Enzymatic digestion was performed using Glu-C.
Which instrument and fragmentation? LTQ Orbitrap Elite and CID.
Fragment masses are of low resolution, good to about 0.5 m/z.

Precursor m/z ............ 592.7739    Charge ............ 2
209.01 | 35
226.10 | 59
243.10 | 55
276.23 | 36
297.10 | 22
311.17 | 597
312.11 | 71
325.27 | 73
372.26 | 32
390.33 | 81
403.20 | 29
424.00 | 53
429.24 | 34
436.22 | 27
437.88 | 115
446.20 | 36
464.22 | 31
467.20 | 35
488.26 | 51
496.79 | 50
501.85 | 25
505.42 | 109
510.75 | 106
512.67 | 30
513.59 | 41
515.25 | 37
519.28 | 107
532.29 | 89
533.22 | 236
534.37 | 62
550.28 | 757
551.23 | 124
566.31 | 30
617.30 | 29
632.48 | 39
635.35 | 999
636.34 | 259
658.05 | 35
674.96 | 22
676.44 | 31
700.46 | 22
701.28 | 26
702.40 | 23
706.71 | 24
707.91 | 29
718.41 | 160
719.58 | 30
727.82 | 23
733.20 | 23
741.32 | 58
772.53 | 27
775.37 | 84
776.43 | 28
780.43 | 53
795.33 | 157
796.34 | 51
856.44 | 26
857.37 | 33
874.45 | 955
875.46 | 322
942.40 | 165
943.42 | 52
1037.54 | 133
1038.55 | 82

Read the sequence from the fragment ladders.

In neutral form, the 2+ precursor at m/z 592.7739 has a mass of 1183.533 Da.

Stepping through the y ions from the C-terminus, beginning from water plus a proton (19.018):
y2 311.17: +292.15 = possibly E + Y (order not shown)
y? 467.20: +156.03 = possibly R, or G + V (order not shown)
y? 635.35: +168.15 = possibly A + P (order not shown)
y? 795.33: +159.98 = C(+57.02)
y? 942.40: +147.07 = F
Spacing between the final y ion and MH+: 242.14 = possibly E + L/I, or K/Q + N (order not shown)

b series (read from the N-terminus; start 1.007, a proton):
b2 243.10: +242.09 = possibly E + L/I, or K/Q + N (order not shown)
b3 390.33: +147.23 = F
b4 550.28: +159.95 = C(+57.02)
b6 718.41: +168.13 = possibly A + P (order not shown)
b7 775.37: +56.96 = G
b8 874.45: +99.08 = V
b9 1037.54: +163.09 = Y
Subtract the last b ion from the whole peptide (MH+, less water): 128.99 = E

Result: [242.09]FC(cam)[168.13]GVYE, incomplete where a mass is shown.

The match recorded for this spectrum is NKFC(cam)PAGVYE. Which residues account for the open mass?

NK accounts for the 242.09 gap (calc. 242.138).
PA accounts for the 168.13 gap (calc. 168.090).
The whole peptide comes to 1183.533 Da, against 1183.533 measured.

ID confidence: confident, 99%
Assigned peaks: 635.35 (y6), 874.45 (b8), 550.28 (b4), 311.17 (y2), 875.46 (b8 iso1), 636.34 (y6 iso1), 533.22 (b4-NH3), 942.40 (y8), 718.41 (b6), 795.33 (y7), 1037.54 (b9), 551.23 (b4 iso1), 437.88 (b8++), 519.28 (b9++), 532.29 (b4-H2O), 775.37 (b7), 1038.55 (b9 iso1), 390.33 (b3), 534.37 (b4-NH3 iso1), 226.10 (b2-NH3), 243.10 (b2), 943.42 (y8 iso1), 796.34 (y7 iso1), 467.20 (y4), 857.37 (b8-NH3), 372.26 (b3-H2O), 719.58 (b6 iso1), 617.30 (y6-H2O), 776.43 (b7 iso1), 856.44 (b8-H2O), 701.28 (b6-NH3)